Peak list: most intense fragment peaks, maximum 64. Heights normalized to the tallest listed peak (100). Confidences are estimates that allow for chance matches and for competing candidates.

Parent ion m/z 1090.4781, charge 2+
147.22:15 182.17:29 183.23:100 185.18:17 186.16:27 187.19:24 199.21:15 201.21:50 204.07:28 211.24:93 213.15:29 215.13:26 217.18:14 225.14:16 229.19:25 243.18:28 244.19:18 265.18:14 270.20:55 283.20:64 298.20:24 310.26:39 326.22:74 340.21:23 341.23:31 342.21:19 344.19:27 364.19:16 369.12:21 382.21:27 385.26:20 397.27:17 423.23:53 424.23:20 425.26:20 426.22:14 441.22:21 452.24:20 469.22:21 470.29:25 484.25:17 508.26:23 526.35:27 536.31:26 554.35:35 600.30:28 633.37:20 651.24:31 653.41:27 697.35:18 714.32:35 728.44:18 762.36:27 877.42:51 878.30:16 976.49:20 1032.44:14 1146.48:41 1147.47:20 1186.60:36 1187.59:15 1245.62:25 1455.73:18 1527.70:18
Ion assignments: 211.24 b2-H2O, 326.22 b3-H2O, 283.20 y2, 423.23 b4-H2O, 877.42 y8-H2O, 201.21 a2, 554.35 y5 or b5, 651.24 y6, 182.17 y1, 382.21 y3, 653.41 b6, 344.19 b3, 526.35 a5, 536.31 b5-H2O or y5-H2O, 229.19 b2, 441.22 b4, 976.49 y17 2+, 633.37 y6-H2O, 424.23 b4-H2O M+1, 1527.70 y13, 364.19 y3-H2O, 878.30 y8-H2O M+1, 1032.44 y9, 265.18 y2-H2O
Best match: EVDPLVYNMSHEDPGDVTY (confident)
Mods: none
Calculated mass: 2178.9416 Da
Precursor mass error: +0.0 ppm
Share of listed intensity explained: 44%
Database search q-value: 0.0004
Protein match: 26S proteasome regulatory subunit 10B (551386, A0A7M7H4R2)
Protein positions: 118-136
Protein's organism: Apis mellifera
Measured neutral mass: 2178.942 Da
Termini: one end was not made by the enzyme
Residues the ladder does not order: E1-V2, L5-V6, Y7-S10, H11-D13, P14-D16

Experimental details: Sample source (organism): Apis mellifera. Recorded for this sample: material: hemocytes; extract: cell-surface tryptic shaving peptides. Enzymatic digestion was performed using trypsin. Instrument and fragmentation method: Orbitrap Exploris 240, HCD. MS2 resolution: low (0.5 m/z tolerance).